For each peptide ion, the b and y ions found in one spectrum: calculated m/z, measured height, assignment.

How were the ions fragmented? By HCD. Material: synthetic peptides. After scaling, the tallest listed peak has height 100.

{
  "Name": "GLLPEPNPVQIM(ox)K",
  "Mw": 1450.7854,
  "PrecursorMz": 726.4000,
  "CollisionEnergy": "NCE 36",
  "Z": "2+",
  "mzs": [147.113, 171.113, 284.197, 294.148, 366.210, 381.250, 407.232, 423.231, 471.758, 510.292, 535.291, 536.279, 584.805, 731.412, 845.455, 942.508, 1071.550, 1168.603, 1281.687],
  "intensities": [9, 55, 12, 27, 11, 2, 19, 7, 43, 1, 28, 34, 5, 100, 13, 81, 4, 22, 1],
  "assignment": ["y1", "b2", "b3", "y2", "y6++", "b4", "y3", "y7++", "y8++", "b5", "y4", "y9++", "y10++", "y6", "y7", "y8", "y9", "y10", "y11"]
}

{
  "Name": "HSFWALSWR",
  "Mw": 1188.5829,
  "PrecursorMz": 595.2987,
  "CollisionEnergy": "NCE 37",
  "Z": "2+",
  "mzs": [175.119, 225.098, 361.198, 372.167, 448.230, 561.314, 629.283, 632.352, 818.431, 965.499, 1052.531],
  "intensities": [39, 76, 7, 5, 11, 12, 4, 37, 49, 73, 100],
  "assignment": ["y1", "b2", "y2", "b3", "y3", "y4", "b5", "y5", "y6", "y7", "y8"]
}

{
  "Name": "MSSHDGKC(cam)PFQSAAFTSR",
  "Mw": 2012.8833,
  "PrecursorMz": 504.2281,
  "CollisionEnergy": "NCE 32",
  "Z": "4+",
  "mzs": [175.119, 219.080, 255.637, 262.151, 363.199, 443.171, 452.176, 500.702, 510.267, 551.238, 558.198, 574.237, 581.304, 628.288, 638.266, 652.341, 681.782, 717.300, 728.854, 739.373, 867.432],
  "intensities": [25, 4, 10, 26, 92, 5, 3, 3, 96, 4, 5, 13, 100, 3, 10, 19, 15, 5, 3, 33, 10],
  "assignment": ["y1", "b2", "y4++", "y2", "y3", "b4", "b8++", "b9++", "y4", "b15+++", "b5", "b10++", "y5", "y17+++", "b11++", "y6", "b12++", "b13++", "y13++", "y7", "y8"]
}

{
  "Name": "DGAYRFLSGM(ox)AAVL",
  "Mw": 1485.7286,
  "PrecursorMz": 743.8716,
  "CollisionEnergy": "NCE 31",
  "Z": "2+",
  "mzs": [132.102, 173.056, 231.170, 244.093, 302.207, 373.245, 407.156, 455.725, 484.235, 557.753, 563.257, 593.271, 628.790, 664.333, 678.324, 710.326, 777.417, 823.410, 910.442, 967.463, 1080.587, 1114.499, 1185.536, 1256.573, 1355.641],
  "intensities": [6, 8, 41, 13, 2, 1, 1, 1, 19, 100, 12, 61, 16, 2, 2, 6, 1, 37, 16, 25, 1, 15, 14, 44, 2],
  "assignment": ["y1", "b2", "y2", "b3", "y3", "y4", "b4", "b8++", "b9++", "b10++", "b5", "b11++", "b12++", "y7", "b13++", "b6", "y8", "b7", "b8", "b9", "y10", "b10", "b11", "b12", "b13"]
}

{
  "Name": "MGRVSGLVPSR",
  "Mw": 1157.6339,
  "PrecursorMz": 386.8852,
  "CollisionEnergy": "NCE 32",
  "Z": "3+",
  "mzs": [175.119, 180.106, 229.640, 262.151, 294.650, 345.170, 359.204, 444.239, 458.272, 514.304, 531.271, 571.356, 588.292, 628.378, 701.376, 715.410, 800.445, 814.478],
  "intensities": [26, 15, 1, 14, 1, 4, 100, 1, 11, 14, 2, 1, 29, 1, 49, 1, 2, 1],
  "assignment": ["y1", "y3++", "y4++", "y2", "b6++", "b3", "y3", "b4", "y4", "y10++", "b5", "y5", "b6", "y6", "b7", "y7", "b8", "y8"]
}

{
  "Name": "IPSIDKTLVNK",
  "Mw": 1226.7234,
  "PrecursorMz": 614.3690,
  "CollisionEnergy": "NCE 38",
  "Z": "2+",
  "mzs": [147.113, 211.144, 261.156, 298.176, 360.224, 509.301, 557.827, 574.356, 702.451, 755.430, 817.478, 930.562, 1017.594, 1114.647],
  "intensities": [100, 49, 37, 6, 8, 20, 61, 19, 8, 16, 20, 16, 36, 6],
  "assignment": ["y1", "b2", "y2", "b3", "y3", "y9++", "y10++", "y5", "y6", "b7", "y7", "y8", "y9", "y10"]
}

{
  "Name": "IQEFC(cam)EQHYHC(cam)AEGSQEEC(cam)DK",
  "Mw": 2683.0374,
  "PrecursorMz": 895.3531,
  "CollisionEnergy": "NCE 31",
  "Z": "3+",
  "mzs": [147.113, 242.150, 262.140, 371.193, 422.170, 551.213, 680.256, 875.333, 952.368, 1081.410, 1083.899, 1152.447, 1157.433, 1221.955, 1312.478, 1449.537],
  "intensities": [24, 100, 17, 57, 55, 42, 23, 36, 61, 29, 35, 33, 38, 89, 38, 46],
  "assignment": ["y1", "b2", "y2", "b3", "y3", "y4", "y5", "y14++", "y8", "y9", "y17++", "y10", "y18++", "y19++", "y11", "y12"]
}

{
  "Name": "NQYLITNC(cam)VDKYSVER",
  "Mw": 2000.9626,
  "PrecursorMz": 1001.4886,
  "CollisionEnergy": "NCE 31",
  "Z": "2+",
  "mzs": [175.119, 243.109, 304.162, 403.230, 406.172, 490.262, 519.256, 632.340, 653.325, 685.822, 733.388, 742.364, 781.420, 798.906, 880.438, 896.447, 944.467, 995.516, 1155.546, 1269.589, 1370.637, 1483.721, 1512.715, 1596.805, 1759.868],
  "intensities": [10, 71, 6, 3, 93, 17, 61, 11, 11, 13, 3, 20, 36, 20, 44, 16, 10, 12, 21, 36, 100, 54, 2, 21, 6],
  "assignment": ["y1", "b2", "y2", "y3", "b3", "y4", "b4", "b5", "y5", "y11++", "b6", "y12++", "y6", "y13++", "y14++", "y7", "y15++", "y8", "y9", "y10", "y11", "y12", "b12", "y13", "y14"]
}

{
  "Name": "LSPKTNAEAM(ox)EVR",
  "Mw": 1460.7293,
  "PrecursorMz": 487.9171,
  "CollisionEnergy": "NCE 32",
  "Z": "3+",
  "mzs": [175.119, 201.123, 274.187, 275.636, 311.155, 403.230, 530.261, 550.265, 582.788, 621.302, 631.314, 674.830, 712.399, 750.345, 821.382, 935.425, 1036.473],
  "intensities": [21, 54, 15, 4, 7, 17, 3, 21, 16, 39, 100, 25, 7, 9, 5, 7, 18],
  "assignment": ["y1", "b2", "y2", "y4++", "y5++", "y3", "b10++", "y4", "y10++", "y5", "y11++", "y12++", "b7", "y6", "y7", "y8", "y9"]
}

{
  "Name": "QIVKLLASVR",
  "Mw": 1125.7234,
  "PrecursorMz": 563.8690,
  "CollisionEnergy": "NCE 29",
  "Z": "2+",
  "mzs": [175.119, 242.150, 341.218, 361.219, 393.763, 432.257, 443.298, 499.840, 545.341, 582.397, 658.425, 695.481, 786.520, 885.588],
  "intensities": [14, 36, 14, 9, 18, 33, 21, 9, 66, 3, 86, 2, 72, 100],
  "assignment": ["y1", "b2", "b3", "y3", "y7++", "y4", "y8++", "y9++", "y5", "b5", "y6", "b6", "y7", "y8"]
}

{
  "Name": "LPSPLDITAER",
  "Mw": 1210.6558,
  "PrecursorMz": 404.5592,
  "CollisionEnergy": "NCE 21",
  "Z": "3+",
  "mzs": [175.119, 211.144, 298.176, 304.162, 375.199, 395.229, 457.751, 476.246, 501.267, 549.793, 589.330, 623.340, 704.357],
  "intensities": [17, 100, 19, 25, 55, 25, 36, 67, 29, 33, 13, 61, 17],
  "assignment": ["y1", "b2", "b3", "y2", "y3", "b4", "y8++", "y4", "y9++", "y10++", "y5", "b6", "y6"]
}